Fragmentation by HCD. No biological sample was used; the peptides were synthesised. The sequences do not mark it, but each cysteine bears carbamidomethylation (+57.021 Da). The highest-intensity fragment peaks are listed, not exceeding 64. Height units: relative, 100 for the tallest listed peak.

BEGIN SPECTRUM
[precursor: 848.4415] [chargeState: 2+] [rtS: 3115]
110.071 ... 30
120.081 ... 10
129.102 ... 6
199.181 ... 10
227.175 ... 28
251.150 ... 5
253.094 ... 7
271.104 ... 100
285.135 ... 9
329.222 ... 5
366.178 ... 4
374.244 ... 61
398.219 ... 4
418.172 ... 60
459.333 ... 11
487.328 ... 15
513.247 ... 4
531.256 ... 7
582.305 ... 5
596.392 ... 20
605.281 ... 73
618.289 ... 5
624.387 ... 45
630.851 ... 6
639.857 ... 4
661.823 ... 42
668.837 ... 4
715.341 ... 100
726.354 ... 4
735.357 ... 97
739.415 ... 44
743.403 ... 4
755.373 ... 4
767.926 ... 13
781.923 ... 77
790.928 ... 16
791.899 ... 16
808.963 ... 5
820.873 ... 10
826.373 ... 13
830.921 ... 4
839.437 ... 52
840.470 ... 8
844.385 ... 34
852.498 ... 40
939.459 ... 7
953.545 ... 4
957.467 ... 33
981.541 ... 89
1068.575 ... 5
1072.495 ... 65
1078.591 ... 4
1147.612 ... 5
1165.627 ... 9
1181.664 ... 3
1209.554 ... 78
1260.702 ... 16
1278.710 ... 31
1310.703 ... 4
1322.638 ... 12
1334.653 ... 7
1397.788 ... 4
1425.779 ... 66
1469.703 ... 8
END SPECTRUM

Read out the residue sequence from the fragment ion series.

Precursor (2+) at m/z 848.4415: neutral mass 1694.868 Da.

Starting from water plus a proton (19.018), the y series reads from the C-terminus:
y2 271.104: +252.086 = maybe D + H; order not shown
y3 418.172: +147.068 = F
y4 531.256: +113.084 = L/I
y5 618.289: +87.033 = S
y6 715.341: +97.052 = P
y7 844.385: +129.044 = E
y8 957.467: +113.082 = L/I
y9 1072.495: +115.028 = D
y10 1209.554: +137.059 = H
y11 1322.638: +113.084 = L/I
y12 1469.703: +147.065 = F
What is left from the last y ion to MH+: 226.17 = a gap consistent with L/I + L/I

We read the b series from the N-terminus, starting from a proton (1.007):
b2 227.175: +226.168 = a gap consistent with L/I + L/I
b3 374.244: +147.069 = F
b4 487.328: +113.084 = L/I
b5 624.387: +137.059 = H
b6 739.415: +115.028 = D
b7 852.498: +113.083 = L/I
b8 981.541: +129.043 = E
b9 1078.591: +97.050 = P
b10 1165.627: +87.036 = S
b11 1278.710: +113.083 = L/I
b12 1425.779: +147.069 = F
MH+ - H2O - last b ion: 252.09 = maybe D + H; order not shown

These singly charged ions give only part of the sequence: [226.168 Da]FLHDLEPSLF[252.086 Da]. Each L may be isoleucine.

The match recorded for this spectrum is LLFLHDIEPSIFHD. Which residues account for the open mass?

LL weighs 226.168, for the gap of 226.168.
HD weighs 252.086, for the gap of 252.086.
The peptide's calculated mass is 1694.867 Da.

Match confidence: almost certain, 99%
Fragment annotation:
271.104 → y2
715.341 → y6
735.357 → y12++
981.541 → b8
1209.554 → y10
781.923 → b13++
605.281 → y10++
1425.779 → b12
1072.495 → y9
374.244 → b3
418.172 → y3
839.437 → precursor-H2O++
624.387 → b5
739.415 → b6
661.823 → y11++
852.498 → b7
844.385 → y7
957.467 → y8
1278.710 → b11
110.071 → imm(H)
227.175 → b2
596.392 → a5
791.899 → y13++
1260.702 → b11-H2O
487.328 → b4
826.373 → y7-H2O
1322.638 → y11
459.333 → a4
120.081 → imm(F)
199.181 → a2
1165.627 → b10
285.135 → internal FH
1469.703 → y12
531.256 → y4
253.094 → y2-H2O
939.459 → y8-H2O
630.851 → b11-H2O++
1147.612 → b10-H2O
582.305 → internal PSIFH
618.289 → y5
251.150 → internal LH
953.545 → a8
639.857 → b11++
398.219 → internal FLH
366.178 → internal LHD
1397.788 → a12
513.247 → y4-H2O
726.354 → y12-H2O++
1078.591 → b9